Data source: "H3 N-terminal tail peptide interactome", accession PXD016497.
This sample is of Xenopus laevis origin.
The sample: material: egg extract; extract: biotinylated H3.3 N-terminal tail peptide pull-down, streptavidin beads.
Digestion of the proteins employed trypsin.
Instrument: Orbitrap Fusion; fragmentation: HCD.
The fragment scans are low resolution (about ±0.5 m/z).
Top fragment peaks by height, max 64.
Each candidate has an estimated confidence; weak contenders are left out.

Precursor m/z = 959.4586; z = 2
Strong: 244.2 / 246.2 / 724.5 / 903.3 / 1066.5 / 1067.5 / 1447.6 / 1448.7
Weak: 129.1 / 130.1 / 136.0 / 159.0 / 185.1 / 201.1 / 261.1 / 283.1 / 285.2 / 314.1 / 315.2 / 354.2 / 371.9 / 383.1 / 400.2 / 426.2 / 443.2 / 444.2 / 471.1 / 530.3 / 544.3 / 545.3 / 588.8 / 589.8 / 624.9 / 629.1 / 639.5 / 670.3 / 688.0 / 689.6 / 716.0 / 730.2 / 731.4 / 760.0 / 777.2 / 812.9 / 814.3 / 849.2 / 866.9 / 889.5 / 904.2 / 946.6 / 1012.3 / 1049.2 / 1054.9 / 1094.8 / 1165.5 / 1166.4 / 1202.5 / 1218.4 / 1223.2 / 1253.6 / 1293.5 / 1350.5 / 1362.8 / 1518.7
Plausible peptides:
  GVWGAPGQVYGDQELDAR (prob. 99%)
Chemical formula: C84H124N24O28; Theoretical neutral mass: 1916.9017 Da; Mass error: +0.5 ppm; Explained intensity: 56%; Bond coverage: 9 of 17; Order taken from the database: G1-G4, G11-D12, Q13-D16, A17-R18
Peak annotations:
y13: 1447.6
y13(2+): 724.5
y13 isotope: 1448.7
y8: 903.3
y9: 1066.5
y2: 246.2
y9 isotope: 1067.5
a5: 443.2
imm. W: 159.0
a2: 129.1
b5: 471.1
imm. Y: 136.0
b4: 400.2
y8 isotope: 904.2
y10: 1165.5
y14(2+): 760.0
y12: 1350.5
y6: 731.4
a3: 315.2
y14: 1518.7
y10 isotope: 1166.4
y11: 1293.5